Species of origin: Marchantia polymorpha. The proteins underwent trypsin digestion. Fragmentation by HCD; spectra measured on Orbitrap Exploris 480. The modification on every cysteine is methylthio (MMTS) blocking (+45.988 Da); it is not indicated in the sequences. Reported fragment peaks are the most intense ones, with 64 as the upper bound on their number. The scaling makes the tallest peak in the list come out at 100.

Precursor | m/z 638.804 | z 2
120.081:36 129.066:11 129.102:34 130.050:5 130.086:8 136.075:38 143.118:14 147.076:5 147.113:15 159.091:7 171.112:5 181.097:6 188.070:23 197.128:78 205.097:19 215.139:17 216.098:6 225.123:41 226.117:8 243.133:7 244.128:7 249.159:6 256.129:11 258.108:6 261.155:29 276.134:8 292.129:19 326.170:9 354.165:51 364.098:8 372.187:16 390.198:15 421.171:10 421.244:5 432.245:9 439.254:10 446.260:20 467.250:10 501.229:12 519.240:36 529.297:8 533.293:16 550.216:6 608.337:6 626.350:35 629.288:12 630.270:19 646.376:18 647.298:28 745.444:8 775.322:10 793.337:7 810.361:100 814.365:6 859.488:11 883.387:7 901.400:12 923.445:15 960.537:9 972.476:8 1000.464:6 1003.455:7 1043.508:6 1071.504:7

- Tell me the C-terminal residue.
  K (lysine).

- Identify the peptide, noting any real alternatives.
  [Gln->pyro-Glu]-QIEIYQEENK [99%]

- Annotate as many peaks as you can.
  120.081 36 ?
129.066 11 ?
129.102 34 y1-H2O
130.050 5 ?
130.086 8 y1-NH3
136.075 38 imm. Y
143.118 14 ?
147.076 5 ?
147.113 15 y1
159.091 7 ?
171.112 5 ?
181.097 6 ?
188.070 23 ?
197.128 78 a2
205.097 19 ?
215.139 17 int. IE-CO
216.098 6 ?
225.123 41 b2
226.117 8 ?
243.133 7 int. IE
244.128 7 y2-NH3
249.159 6 ?
256.129 11 ?
258.108 6 int. QE
261.155 29 y2
276.134 8 ?
292.129 19 int. YQ
326.170 9 a3
354.165 51 b3
364.098 8 ?
372.187 16 y3-H2O
390.198 15 y3
421.171 10 int. YQE
421.244 5 ?
432.245 9 ?
439.254 10 a4
446.260 20 ?
467.250 10 b4
501.229 12 y4-H2O
519.240 36 y4
529.297 8 ?
533.293 16 ?
550.216 6 int. YQEE
608.337 6 ?
626.350 35 ?
629.288 12 y5-H2O
630.270 19 y5-NH3
646.376 18 ?
647.298 28 y5
745.444 8 ?
775.322 10 ?
793.337 7 y6-NH3
810.361 100 y6
814.365 6 ?
859.488 11 ?
883.387 7 ?
901.400 12 ?
923.445 15 y7
960.537 9 ?
972.476 8 ?
1000.464 6 ?
1003.455 7 ?
1043.508 6 ?
1071.504 7 ?
Probable co-eluting peptide: GIFTNVISPTTK [z=2] - b2 171.11, y4 446.26, y5 533.29, y6 646.38, y7 745.44, y8 859.49, y9 960.54